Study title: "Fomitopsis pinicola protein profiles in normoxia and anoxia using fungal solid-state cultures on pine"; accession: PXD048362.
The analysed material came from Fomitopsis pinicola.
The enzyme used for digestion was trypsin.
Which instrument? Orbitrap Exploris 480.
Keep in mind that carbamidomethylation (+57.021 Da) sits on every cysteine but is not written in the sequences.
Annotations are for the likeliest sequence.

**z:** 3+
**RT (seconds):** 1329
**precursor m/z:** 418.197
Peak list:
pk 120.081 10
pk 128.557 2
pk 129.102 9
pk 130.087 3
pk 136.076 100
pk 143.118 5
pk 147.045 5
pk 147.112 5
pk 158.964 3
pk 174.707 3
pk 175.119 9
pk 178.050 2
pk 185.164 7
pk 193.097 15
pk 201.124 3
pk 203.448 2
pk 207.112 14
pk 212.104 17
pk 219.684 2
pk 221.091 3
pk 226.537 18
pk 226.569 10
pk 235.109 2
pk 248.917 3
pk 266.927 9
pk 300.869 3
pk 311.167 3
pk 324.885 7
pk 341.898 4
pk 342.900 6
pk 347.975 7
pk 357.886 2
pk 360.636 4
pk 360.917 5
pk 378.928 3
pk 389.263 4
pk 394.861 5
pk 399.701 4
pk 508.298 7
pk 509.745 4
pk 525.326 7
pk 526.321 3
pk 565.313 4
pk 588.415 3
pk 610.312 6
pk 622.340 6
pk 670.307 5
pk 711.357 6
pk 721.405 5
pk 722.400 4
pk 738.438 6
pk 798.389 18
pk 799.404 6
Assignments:
| m/z | ion |
|---|---|
| 147.11 | y(1) +K |
| 610.31 | y(4) +CFR |
| 711.36 | y(5) +T |
| 798.39 | y(6) +S |
| 399.70 | y(6)²⁺ |
| 509.75 | y(8)²⁺ +GY |
| 235.11 | b(2) +YA |
| 129.10 | y(1)-H2O |
| 130.09 | y(1)-NH3 |
| 207.11 | a(2) |
| 193.10 | internal-GY-CO |
| 221.09 | internal-GY |
| 120.08 | imm. F |
| 136.08 | imm. Y |
Proposed sequence: YAGYSTCFRK, near certain, 99%
Chemical formula: C56H81N15O16S
Backbone bonds with an ion: 5 of 9
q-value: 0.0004
Measured neutral mass: 1251.569 Da
Order not shown by the fragments: Y1-A2, G3-Y4, C7-R9